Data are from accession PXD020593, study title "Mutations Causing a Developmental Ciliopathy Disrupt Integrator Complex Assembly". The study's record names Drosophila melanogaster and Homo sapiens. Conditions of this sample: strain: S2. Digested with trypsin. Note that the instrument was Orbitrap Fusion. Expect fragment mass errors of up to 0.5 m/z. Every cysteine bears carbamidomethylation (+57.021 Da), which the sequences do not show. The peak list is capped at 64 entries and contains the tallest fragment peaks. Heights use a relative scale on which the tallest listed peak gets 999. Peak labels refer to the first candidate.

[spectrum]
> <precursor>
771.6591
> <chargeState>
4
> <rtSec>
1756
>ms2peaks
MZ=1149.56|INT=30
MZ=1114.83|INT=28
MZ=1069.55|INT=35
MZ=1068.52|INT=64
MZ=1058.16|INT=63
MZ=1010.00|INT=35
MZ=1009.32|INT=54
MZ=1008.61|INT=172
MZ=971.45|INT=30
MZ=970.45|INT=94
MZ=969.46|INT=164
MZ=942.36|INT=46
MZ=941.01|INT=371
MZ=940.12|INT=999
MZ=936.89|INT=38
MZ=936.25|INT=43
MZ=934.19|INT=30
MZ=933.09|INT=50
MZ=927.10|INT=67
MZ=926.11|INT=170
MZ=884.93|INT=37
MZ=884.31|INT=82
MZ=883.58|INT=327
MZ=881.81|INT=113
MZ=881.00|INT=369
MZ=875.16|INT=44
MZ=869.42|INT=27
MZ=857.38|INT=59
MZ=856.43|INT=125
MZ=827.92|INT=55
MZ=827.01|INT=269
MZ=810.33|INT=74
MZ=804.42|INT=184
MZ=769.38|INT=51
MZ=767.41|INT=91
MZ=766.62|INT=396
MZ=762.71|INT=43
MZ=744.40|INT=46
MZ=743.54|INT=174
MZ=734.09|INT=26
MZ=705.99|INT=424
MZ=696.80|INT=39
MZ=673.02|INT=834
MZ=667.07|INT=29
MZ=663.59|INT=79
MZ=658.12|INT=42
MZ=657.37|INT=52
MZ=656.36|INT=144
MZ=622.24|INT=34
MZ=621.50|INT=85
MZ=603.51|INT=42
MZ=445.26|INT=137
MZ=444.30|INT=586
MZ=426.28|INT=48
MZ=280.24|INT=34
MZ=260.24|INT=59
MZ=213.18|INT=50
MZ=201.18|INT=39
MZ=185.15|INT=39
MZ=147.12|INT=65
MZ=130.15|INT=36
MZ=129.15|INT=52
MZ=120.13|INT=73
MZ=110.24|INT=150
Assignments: 110.24 is imm. H | 120.13 is imm. F | 129.15 is y1-18 | 147.12 is y1 | 260.24 is y2 | 280.24 is y5^2 | 426.28 is y4-18 | 444.30 is y4 | 445.26 is y4 iso1 | 603.51 is y11^2 | 656.36 is y6 | 657.37 is y6 iso1 | 673.02 is b17^3 | 705.99 is b18^3 | 743.54 is b19^3 | 804.42 is b21-18^3 or b21-17^3 | 827.01 is b14^2 | 856.43 is y8 | 857.38 is y8 iso1 | 881.00 is b23^3 | 883.58 is b15^2 | 940.12 is b16^2 | 969.46 is y9 | 970.45 is y9 iso1 | 1008.61 is b17^2 | 1058.16 is b18^2
Hits: {"SRGFGYVELENREDLIHVLSLPDPSIK": 0.99}
Calculated mass: 3082.6087 Da
Mass error: -0.5 ppm
Bond coverage: 11 of 26
From protein: Eukaryotic initiation factor 4B (eIF4B, Q7PLL3)
Position in protein: 120-146
Taxon: Drosophila melanogaster
Observed mass: 3082.607 Da